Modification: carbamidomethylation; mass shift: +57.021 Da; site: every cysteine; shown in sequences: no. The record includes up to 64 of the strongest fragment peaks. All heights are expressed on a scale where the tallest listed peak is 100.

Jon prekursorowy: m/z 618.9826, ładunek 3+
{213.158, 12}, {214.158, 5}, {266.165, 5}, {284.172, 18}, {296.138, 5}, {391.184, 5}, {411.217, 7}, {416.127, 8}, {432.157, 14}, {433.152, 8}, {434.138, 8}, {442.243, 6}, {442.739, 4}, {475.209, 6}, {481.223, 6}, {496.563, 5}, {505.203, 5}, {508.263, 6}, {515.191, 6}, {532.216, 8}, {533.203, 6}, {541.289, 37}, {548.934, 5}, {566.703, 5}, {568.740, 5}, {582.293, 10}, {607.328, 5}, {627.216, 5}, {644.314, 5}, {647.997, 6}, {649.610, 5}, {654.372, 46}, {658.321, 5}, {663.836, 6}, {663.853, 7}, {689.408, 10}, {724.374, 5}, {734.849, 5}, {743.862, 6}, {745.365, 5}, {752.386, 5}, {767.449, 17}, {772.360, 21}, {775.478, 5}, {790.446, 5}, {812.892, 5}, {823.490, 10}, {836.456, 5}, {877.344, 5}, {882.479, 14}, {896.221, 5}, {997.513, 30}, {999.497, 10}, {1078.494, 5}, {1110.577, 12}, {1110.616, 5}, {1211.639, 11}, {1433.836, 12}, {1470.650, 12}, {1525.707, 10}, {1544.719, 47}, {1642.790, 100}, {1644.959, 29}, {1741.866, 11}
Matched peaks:
mz,ion
284.172,y2+
541.289,y4+
654.372,y5+
767.449,y6+
882.479,y7+
997.513,y8+
1110.577,y9+
1211.639,y10+
663.836,y11++
743.862,y12++
772.360,y13++
1642.790,y14+
1741.866,y15+
213.158,b2+
644.314,b6+
745.365,b7+
734.849,y12-H2O++
1525.707,y13-H2O+
812.892,y14-H2O++
432.157,VGCD internal
508.263,LAWH internal
Suggested sequence: LVVGCDTIDDLLAWHK, 0.99
Mods: only the fixed ones; Calculated mass: 1853.9346 Da; Explained intensity: 54%; Bond coverage: 13 of 15; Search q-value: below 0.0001

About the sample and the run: Origin (species): Caulobacter vibrioides NA1000. Experimental condition: strain: NA1000; material: whole cells. The digesting enzyme was trypsin. Measured on timsTOF Pro.